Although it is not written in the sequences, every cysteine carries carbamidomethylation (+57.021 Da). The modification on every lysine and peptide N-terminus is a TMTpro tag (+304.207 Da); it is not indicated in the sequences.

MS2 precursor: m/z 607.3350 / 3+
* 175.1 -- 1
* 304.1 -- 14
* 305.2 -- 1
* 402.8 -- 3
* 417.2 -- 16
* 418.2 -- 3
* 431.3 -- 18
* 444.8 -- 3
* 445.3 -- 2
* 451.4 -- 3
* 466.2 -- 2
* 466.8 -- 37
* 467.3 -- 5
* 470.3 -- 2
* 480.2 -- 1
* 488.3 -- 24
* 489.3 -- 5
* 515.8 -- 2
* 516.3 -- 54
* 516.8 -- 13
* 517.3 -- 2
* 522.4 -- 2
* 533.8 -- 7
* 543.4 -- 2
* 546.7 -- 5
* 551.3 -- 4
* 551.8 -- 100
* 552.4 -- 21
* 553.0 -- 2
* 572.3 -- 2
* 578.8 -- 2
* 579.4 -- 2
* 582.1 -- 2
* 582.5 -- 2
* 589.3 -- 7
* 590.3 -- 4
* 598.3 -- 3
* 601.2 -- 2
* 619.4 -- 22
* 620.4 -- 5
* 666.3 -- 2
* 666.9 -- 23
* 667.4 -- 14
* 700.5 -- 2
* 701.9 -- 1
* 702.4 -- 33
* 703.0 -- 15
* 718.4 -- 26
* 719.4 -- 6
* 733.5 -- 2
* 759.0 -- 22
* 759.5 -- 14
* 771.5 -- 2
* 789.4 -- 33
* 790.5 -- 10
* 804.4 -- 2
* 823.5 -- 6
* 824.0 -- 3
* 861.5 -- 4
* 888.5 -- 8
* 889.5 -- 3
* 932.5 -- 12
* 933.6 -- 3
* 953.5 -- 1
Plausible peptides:
* IAEDAGAVAVMALER: 99%
PTMs: only the fixed ones
Elemental formula: C72[13C]7H135N19[15N]2O25S
Calculated monoisotopic mass: 1818.9834 Da
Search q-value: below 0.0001
Protein match: Pyridoxal 5'-phosphate synthase subunit PdxS (pdxS, A0ABY3WQT4)
Residues: 47-61
Neutral mass: 1818.983 Da
Order taken from the database: I1-D4
Peak annotations: y2 304.1, y3 417.2, b6^2 431.3, y8^2 444.8, b7^2 466.8, y4-18 470.3, y4 488.3, b8^2 516.3, b9^2 551.8, y5 619.4, y5 iso1 620.4, y6-18 700.5, y6 718.4, y6 iso1 719.4, b4 733.5, b13^2 759.0, y7 789.4, y7 iso1 790.5, b5 804.4, b14^2 823.5, b6 861.5, y8 888.5, y8 iso1 889.5, b7 932.5, b7 iso1 933.6

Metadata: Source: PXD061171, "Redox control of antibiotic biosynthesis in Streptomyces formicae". Organism: Streptomyces formicae. The sample: material: whole-cell biomass; medium: SFM agar; time: 5 days growth. Peptides were generated by digestion with trypsin. For these measurements the instrument was Orbitrap Eclipse and fragmentation was done by CID. Low-resolution MS/MS; allow 0.5 m/z on fragment masses.